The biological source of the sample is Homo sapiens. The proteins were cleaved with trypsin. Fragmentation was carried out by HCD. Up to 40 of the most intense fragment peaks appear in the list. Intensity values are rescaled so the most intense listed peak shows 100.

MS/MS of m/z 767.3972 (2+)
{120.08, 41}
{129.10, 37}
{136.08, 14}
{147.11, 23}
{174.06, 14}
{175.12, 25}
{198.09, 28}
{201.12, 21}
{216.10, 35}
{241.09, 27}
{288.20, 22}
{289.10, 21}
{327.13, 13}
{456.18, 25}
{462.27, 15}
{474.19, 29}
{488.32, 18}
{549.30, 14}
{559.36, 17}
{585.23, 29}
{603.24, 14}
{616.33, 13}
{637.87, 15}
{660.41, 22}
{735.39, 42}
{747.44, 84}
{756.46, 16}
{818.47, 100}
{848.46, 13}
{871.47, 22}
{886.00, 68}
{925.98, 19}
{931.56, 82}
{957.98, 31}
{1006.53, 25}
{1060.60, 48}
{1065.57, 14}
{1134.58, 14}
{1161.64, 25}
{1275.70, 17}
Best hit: (+43.01)-SQNTELASTASLLR (0.99)
Modified residues: carbamylation on the N-terminus; Formula: C62H108N20O25; Error: +0.3 ppm; Matched intensity: 58%; From protein: Transcription factor JunD (JUND, P17535); Position in protein: 305-318; Precursor neutral mass: 1532.780 Da
Peak assignments:
175.12,y1 +R
288.20,y2 +L
488.32,y4 +SL
559.36,y5 +A
660.41,y6 +T
747.44,y7 +S
818.47,y8 +A
931.56,y9 +L
1060.60,y10 +E
1161.64,y11 +T
1275.70,y12 +N
474.19,b4
603.24,b5 +E
241.09,b2-H2O
456.18,b4-H2O
585.23,b5-H2O
198.09,int. NT-H2O
201.12,int. SL
216.10,int. NT